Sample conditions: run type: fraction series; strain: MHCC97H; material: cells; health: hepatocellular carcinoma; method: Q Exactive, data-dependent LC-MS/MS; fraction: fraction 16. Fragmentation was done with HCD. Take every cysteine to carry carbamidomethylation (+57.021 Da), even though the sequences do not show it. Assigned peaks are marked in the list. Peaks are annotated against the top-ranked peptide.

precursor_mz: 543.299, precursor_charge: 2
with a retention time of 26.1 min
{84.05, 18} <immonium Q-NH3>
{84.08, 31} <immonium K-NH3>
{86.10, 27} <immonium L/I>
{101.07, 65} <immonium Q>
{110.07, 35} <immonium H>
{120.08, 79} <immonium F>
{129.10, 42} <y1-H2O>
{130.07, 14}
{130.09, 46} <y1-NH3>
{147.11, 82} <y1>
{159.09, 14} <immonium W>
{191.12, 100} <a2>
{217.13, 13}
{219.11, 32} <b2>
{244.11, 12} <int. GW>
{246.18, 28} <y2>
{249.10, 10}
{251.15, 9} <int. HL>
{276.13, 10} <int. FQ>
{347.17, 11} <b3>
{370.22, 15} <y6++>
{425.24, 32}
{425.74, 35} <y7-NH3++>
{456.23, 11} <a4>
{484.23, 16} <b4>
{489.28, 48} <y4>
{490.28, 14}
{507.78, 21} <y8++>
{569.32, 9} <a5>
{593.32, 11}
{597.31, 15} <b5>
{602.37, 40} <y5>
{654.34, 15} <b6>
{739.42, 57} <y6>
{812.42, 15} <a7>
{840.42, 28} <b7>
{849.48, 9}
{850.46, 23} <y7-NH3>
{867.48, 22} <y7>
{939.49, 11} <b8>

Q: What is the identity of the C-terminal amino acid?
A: K = lysine.

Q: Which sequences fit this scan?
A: AFQHLGWVK
Assignment confidence: 99%

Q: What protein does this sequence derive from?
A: Glutathione S-transferase 3, mitochondrial (MGST3, O14880), residues 133 to 141.

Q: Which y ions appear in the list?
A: y1, y2, y4, y5, y6, y7 and y8.

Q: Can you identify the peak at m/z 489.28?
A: m/z 489.28 represents y4, namely the last 4 residues (GWVK), charge 1+.